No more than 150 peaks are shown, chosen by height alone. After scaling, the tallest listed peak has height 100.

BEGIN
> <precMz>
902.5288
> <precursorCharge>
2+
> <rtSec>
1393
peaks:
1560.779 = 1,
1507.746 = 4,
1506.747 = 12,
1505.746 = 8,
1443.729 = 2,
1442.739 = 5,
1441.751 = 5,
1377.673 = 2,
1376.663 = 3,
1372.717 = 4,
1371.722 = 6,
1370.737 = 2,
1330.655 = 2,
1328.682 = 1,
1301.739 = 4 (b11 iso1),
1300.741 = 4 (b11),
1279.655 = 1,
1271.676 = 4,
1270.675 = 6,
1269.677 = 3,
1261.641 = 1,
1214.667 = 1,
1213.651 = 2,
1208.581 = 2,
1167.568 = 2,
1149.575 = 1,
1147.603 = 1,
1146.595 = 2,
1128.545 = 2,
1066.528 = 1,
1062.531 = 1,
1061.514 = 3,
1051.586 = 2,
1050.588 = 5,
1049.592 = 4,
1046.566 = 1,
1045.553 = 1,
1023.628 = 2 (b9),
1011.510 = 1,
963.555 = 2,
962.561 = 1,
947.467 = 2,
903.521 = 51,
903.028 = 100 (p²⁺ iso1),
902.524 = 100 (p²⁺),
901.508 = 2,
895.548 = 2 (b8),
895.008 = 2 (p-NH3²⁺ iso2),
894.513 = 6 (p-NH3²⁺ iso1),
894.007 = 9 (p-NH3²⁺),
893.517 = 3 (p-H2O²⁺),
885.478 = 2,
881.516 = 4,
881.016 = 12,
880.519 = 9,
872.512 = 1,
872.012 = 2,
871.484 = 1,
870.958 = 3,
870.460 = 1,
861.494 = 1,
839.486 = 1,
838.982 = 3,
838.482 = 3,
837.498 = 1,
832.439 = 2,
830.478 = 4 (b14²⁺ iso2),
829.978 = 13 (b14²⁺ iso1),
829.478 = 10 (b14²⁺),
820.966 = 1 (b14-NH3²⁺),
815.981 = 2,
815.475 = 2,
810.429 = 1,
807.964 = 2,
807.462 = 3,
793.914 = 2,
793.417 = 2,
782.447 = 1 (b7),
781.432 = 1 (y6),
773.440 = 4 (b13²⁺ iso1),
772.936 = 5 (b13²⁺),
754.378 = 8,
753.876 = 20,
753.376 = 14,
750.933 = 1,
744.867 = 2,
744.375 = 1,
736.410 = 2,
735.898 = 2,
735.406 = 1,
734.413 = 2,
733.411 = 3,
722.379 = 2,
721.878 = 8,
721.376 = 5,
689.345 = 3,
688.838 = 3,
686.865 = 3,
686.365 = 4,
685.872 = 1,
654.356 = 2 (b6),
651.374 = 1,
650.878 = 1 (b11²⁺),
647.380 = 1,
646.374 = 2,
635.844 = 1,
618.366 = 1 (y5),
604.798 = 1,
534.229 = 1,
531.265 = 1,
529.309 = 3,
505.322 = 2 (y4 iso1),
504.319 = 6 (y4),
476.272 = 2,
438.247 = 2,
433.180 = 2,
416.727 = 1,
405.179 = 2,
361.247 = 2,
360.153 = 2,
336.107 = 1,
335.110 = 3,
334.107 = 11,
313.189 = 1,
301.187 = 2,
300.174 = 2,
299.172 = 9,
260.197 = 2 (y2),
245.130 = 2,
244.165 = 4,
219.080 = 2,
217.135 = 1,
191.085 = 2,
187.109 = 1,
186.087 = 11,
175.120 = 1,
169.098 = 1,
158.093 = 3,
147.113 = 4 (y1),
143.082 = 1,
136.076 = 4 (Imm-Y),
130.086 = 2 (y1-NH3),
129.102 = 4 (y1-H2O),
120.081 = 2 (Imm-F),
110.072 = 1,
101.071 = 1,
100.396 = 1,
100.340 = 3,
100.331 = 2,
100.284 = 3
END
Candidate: TPGRLEKIKYNPFLK [99%]
Formula: C85H138N22O21
Precursor mass error: +1.3 ppm
Intensity explained: 43%
Protein match: Large ribosomal subunit protein bL33 (rpmG, B2ULP6)
Position in protein: 34-48
Neutral mass: 1803.043 Da
Probably co-isolated: NAIPFDTGSPM[Oxidation]KPSGIR [z=2] - 175.120 [y1], 186.087 [b2], 299.172 [b3], 529.309 [y5], 1045.553 [y10], 1146.595 [y11], 1505.746 [y14]

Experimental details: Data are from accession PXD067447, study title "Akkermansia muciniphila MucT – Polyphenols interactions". Sample: Akkermansia muciniphila ATCC BAA-835. Recorded for this sample: strain: MucT (ATCC BAA-835); material: cells; medium: basal medium; treatment: vehicle control; time: 21 h. The digesting enzyme was trypsin. Instrument: Orbitrap Exploris 480; fragmentation: HCD.